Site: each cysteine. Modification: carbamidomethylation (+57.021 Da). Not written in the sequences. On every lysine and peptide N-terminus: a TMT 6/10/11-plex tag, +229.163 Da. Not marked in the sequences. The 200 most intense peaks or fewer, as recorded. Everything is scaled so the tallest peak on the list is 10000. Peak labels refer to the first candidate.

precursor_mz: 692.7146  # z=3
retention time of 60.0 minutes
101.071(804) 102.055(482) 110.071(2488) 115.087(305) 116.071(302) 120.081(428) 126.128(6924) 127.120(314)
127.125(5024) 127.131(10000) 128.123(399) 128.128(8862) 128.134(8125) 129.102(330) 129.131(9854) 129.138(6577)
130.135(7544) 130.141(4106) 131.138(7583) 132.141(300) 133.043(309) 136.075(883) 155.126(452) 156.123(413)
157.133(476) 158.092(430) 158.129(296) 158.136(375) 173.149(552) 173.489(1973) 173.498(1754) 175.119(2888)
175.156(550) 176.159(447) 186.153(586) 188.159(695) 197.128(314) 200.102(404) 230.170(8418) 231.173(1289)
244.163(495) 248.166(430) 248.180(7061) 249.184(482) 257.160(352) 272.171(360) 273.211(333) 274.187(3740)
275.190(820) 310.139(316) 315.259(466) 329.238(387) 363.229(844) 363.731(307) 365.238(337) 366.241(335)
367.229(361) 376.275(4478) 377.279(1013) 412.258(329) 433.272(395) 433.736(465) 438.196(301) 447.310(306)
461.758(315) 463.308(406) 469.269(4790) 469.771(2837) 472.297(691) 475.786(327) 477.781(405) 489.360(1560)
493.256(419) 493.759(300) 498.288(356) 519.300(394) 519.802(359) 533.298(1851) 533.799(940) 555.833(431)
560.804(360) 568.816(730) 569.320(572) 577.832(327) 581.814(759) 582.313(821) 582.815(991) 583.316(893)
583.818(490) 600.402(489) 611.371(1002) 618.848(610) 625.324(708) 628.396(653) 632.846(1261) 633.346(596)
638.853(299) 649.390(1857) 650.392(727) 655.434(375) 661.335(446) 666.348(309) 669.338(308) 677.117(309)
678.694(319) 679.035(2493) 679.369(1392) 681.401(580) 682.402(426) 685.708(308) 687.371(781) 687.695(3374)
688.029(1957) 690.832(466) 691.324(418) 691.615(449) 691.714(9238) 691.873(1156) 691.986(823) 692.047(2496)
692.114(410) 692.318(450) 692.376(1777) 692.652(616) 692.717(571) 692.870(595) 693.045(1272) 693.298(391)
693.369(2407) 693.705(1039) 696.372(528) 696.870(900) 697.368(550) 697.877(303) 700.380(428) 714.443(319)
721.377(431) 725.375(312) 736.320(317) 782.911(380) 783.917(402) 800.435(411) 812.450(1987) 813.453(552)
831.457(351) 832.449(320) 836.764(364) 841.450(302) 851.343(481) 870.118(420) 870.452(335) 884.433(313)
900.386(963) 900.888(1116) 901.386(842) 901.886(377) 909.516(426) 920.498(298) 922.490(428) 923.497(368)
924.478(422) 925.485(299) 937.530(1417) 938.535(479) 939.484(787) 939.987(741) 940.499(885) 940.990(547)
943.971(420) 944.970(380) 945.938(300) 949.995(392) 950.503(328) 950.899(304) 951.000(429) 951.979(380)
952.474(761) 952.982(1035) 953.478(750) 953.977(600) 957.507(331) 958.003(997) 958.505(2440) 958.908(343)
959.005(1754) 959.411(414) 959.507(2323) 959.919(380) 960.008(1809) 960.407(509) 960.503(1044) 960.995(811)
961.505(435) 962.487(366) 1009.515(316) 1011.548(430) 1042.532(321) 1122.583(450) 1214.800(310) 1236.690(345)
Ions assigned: 101.071 imm Q; 102.055 imm E; 126.128 reporter; 127.120 reporter; 127.125 reporter; 127.131 reporter; 128.123 reporter; 128.128 reporter; 128.134 reporter; 129.131 reporter; 129.138 reporter; 130.135 reporter; 130.141 reporter; 131.138 reporter; 132.141 reporter iso1; 133.043 imm C(cam); 136.075 imm Y; 230.170 cleaved tag; 231.173 cleaved tag iso1; 310.139 internal PPD; 363.229 b4 2+; 363.731 b4 2+ iso1; 376.275 y1; 377.279 y1 iso1; 438.196 internal PPDQ; 469.269 b6 2+; 469.771 b6 2+ iso1; 489.360 y2; 498.288 b2-NH3; 533.298 b7 2+; 533.799 b7 2+ iso1; 568.816 b8 2+; 569.320 b8 2+ iso1; 600.402 a3; 611.371 b3-NH3; 628.396 b3; 632.846 b9 2+; 633.346 b9 2+ iso1; 649.390 y3; 650.392 y3 iso1; 692.717 prec 3+; 693.045 prec 3+ iso1; 812.450 y4; 813.453 y4 iso1; 920.498 b6-NH3; 937.530 b6; 938.535 b6 iso1; 1011.548 y6; 1122.583 y7-NH3
Top hit: RELPPDQAQYCIK
Estimated probability: 99%
Modifications: only the fixed ones
Calculated mass: 2075.1239 Da
Cleavages seen: 9 of 12
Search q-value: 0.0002
Taxon: Sus scrofa
Measured neutral mass: 2075.122 Da
Residues whose order the peaks leave open: R1-L3, P5-D6

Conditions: The analysed material came from Sus scrofa domesticus. Sample details: strain: Large White; material: myocardial tissue. Peptides were produced with trypsin as the protease. MS instrument: Orbitrap Fusion | fragmentation: HCD.